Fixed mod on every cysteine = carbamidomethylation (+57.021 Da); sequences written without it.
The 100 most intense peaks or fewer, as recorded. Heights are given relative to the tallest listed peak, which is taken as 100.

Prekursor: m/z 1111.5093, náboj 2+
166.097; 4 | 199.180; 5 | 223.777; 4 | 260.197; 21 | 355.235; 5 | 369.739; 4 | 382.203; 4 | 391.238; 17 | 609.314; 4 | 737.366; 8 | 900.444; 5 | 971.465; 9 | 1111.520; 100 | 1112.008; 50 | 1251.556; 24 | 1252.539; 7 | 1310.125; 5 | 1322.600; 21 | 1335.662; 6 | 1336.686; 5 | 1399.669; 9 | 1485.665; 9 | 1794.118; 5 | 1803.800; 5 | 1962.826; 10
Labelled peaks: y2 +LK (260.197), y3 +M (391.238), y5 +SM (609.314), y7 +GA (737.366), y8 +Y (900.444), y9 +A (971.465), b10 (1251.556), b11 +A (1322.600), b12 +Y (1485.665), b17 (1962.826), precursor²⁺ (1111.520)
Best match: FGEMERDCLIAYGASMMLK
Certainty: 90%
Mods: only the fixed ones | Formula: C95H152N24O29S4 | Calculated mass: 2221.0040 Da | Error: +0.0 ppm | Matched intensity: 66% | Bond coverage: 6 of 18 | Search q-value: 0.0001 | Taxon: Nitrososphaera viennensis | Precursor neutral mass: 2221.004 Da | Residues whose order the peaks leave open: F1-I10, G13-A14, S15-M16, L18-K19

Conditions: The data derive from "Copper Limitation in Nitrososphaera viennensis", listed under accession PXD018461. The sample derives from Nitrososphaera viennensis EN76. The sample: strain: EN76; material: cells; treatment: copper limitation (TETA chelator); time: 13 days; extract: TRIzol protein extract. Proteolysis: trypsin. Mass spectrometer used: Q Exactive Plus. The peak lists were processed by MaxQuant, which moves fragments of known charge to their 1+ m/z.